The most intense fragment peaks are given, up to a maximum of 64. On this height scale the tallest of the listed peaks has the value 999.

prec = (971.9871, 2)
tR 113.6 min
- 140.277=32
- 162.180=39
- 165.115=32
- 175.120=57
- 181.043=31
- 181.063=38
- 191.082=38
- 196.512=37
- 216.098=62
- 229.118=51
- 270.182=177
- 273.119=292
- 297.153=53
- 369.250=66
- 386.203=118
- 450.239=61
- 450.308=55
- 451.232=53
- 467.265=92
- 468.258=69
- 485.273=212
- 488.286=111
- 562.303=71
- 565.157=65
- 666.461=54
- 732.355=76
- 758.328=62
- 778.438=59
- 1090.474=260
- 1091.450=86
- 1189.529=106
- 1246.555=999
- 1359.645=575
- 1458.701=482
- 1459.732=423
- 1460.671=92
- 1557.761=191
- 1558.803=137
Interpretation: SQGLVVIGVNEDEDLAER (very strong, 98%)
Elemental formula: C81H135N23O32
Theoretical neutral mass: 1941.9643 Da
Intensity explained: 71%
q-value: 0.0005
From protein: Cytochrome c biogenesis (Thioredoxin) related protein (resA, Q6ML15)
Location: 79-96
What each peak is: y1 (175.120), b2 (216.098), DL internal (229.118), GLV internal (270.182), b3 (273.119), GLVV internal (369.250), b4 (386.203), b5-H2O (467.265), b5 (485.273), y4 (488.286), y6 (732.355), y9 (1090.474), y10 (1189.529), y11 (1246.555), y12 (1359.645), y13 (1458.701), y14 (1557.761)

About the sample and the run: Sample conditions: organism: Bdellovibrio bacteriovorus; material: cells; extract: whole cell extract; method: Q Exactive, HCD, 120 min gradient. The peptides come from proteins digested with trypsin. Peptide fragmentation: HCD.